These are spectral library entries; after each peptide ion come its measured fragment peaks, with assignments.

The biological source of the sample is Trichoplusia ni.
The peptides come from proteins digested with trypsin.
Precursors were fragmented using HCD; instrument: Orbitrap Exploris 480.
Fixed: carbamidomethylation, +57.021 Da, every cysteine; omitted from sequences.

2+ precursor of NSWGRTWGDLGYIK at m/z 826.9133
[129.102,56] [y1-H2O]|[130.086,37] [y1-NH3]|[136.076,100] [imm Y]|[144.077,9]|[147.113,83] [y1]|[159.092,27] [imm W]
[159.099,6]|[167.092,9]|[169.133,6]|[172.071,15]|[174.087,8] [a2]|[181.061,8]
[193.097,12]|[202.082,13] [b2]|[216.097,8]|[242.186,10] [y2-H2O]|[260.197,56] [y2]|[266.076,5]
[268.164,5]|[283.103,9]|[298.097,6]|[334.175,10] [int. LGY]|[340.125,9]|[388.160,5] [b3]
[423.259,9] [y3]|[480.281,13] [y4]|[530.732,8] [b9 2+]|[573.280,6]|[593.366,45] [y5]|[607.274,6] [b11-NH3 2+]
[615.785,22] [b11 2+]|[683.318,7]|[697.316,7] [b12 2+]|[726.370,10] [y12 2+]|[765.414,6] [y7]|[817.907,9] [precursor-H2O 2+]
[818.402,16] [precursor-NH3 2+]|[838.941,7]|[839.440,9]|[888.407,6] [b7]|[911.473,6]|[945.439,9] [b8]
[946.419,5]|[962.453,5]|[974.772,5]|[978.488,7]|[988.477,5]|[995.527,6]
[1005.211,6]|[1029.483,8]|[1043.432,6] [b9-NH3]|[1060.458,89] [b9]|[1085.516,7]|[1089.506,6]
[1110.080,6]|[1173.545,11] [b10]|[1230.565,81] [b11]|[1265.668,9] [y11]|[1365.632,65] [a12]|[1393.628,85] [b12]
[1446.667,7]|[1478.721,35] [a13]|[1506.714,24] [b13]|[1524.731,6]
Posterior probability: 99%